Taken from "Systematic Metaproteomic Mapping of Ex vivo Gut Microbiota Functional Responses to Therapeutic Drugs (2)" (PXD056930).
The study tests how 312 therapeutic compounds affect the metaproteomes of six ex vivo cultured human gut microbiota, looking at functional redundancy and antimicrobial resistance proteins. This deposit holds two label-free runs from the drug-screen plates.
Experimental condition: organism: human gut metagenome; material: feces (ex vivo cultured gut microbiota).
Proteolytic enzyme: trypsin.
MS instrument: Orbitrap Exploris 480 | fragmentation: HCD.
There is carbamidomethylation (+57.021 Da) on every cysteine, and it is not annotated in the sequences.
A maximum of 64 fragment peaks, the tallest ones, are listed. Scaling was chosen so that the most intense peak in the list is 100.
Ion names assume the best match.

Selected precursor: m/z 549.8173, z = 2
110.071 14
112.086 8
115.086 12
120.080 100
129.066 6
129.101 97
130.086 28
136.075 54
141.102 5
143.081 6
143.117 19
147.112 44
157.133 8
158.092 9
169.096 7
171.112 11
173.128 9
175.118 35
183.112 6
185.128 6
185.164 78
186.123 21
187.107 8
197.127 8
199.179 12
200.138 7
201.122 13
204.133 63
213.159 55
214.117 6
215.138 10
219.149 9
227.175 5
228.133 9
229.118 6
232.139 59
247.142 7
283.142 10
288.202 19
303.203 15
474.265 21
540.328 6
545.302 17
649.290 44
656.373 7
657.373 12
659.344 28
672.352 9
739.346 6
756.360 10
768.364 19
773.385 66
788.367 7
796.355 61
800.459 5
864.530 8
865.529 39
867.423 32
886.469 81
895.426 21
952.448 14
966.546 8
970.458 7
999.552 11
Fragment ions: 175.118 (y1), 288.202 (y2), 474.265 (y4), 545.302 (y5), 659.344 (y6), 773.385 (y7), 886.469 (y8), 999.552 (y9), 213.159 (b2), 158.092 (y1-NH3), 756.360 (y7-NH3), 185.164 (a2), 112.086 (imm. R-NH3)
Candidate peptides:
  VLLNNAGEIR [0.99]
Elemental formula: C47H83N15O15
Theoretical neutral mass: 1097.6193 Da
Share of listed intensity explained: 30%
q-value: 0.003